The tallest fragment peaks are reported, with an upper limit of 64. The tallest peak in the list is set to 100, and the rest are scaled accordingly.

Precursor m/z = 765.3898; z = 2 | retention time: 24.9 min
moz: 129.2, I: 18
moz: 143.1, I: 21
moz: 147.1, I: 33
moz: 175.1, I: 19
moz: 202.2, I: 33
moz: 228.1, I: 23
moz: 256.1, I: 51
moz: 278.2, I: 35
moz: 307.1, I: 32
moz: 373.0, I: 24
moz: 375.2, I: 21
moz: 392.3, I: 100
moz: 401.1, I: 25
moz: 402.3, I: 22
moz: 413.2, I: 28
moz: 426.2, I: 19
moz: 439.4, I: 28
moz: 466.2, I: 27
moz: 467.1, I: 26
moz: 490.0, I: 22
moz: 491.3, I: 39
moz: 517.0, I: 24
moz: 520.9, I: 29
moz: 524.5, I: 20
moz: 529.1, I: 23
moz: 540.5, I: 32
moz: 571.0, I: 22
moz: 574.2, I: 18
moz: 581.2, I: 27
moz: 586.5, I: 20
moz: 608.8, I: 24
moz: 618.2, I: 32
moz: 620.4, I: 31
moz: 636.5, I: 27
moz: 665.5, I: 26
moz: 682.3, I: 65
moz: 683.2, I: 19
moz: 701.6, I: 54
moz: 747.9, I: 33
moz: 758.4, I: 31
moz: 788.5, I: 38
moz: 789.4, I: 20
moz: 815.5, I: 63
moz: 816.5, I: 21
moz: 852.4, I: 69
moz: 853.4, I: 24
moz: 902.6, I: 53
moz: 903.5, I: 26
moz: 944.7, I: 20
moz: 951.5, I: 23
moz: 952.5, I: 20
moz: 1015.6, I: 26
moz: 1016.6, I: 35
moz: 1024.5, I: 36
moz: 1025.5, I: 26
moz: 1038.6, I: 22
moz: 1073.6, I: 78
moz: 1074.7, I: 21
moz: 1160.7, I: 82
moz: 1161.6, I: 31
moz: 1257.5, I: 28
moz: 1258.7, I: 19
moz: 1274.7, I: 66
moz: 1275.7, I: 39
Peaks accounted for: y1 +K (147.1), y2 +M (278.2), y3 +N (392.3), y4 +V (491.3), y6 +PL (701.6), y7 +G (758.4), y8 +G (815.5), y9 +S (902.6), y10 +N (1016.6), y11 +G (1073.6), y12 +S (1160.7), y13 +N (1274.7), b2 +AA (143.1), b3 +I (256.1), y1-H2O (129.2), y3-NH3 (375.2), y5-H2O (586.5), b5-H2O (439.4), a3 (228.1), y8 iso1 (816.5), y9 iso1 (903.5), y11 iso1 (1074.7), y12 iso1 (1161.6), y13 iso1 (1275.7)
Peptide matches:
  AAINSGNSGGPLVNMK (very strong)
Modified residues: none
Molecular formula: C63H108N20O22S
Mass error: -1.1 ppm
Bonds covered: 13 of 15
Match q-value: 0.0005
Taxon: Ruminiclostridium cellulolyticum
Precursor neutral mass: 1528.765 Da

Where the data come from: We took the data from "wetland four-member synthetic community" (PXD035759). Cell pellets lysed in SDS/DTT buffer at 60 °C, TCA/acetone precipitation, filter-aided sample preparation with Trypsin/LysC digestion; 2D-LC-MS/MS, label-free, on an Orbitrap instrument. Sample details: organism: Ruminiclostridium cellulolyticum + Desulfovibrio vulgaris + Methanospirillum hungatei + Methanosaeta concilii; strain: H10 + Hildenborough + JF-1 + GP6; material: cells (quad-culture cell pellet); medium: modified VM medium with 10 g/L cellulose. Proteins were proteolysed with trypsin. These are HCD spectra acquired on LTQ Orbitrap Elite. Fragments were measured at unit resolution, so match them within 0.5 m/z.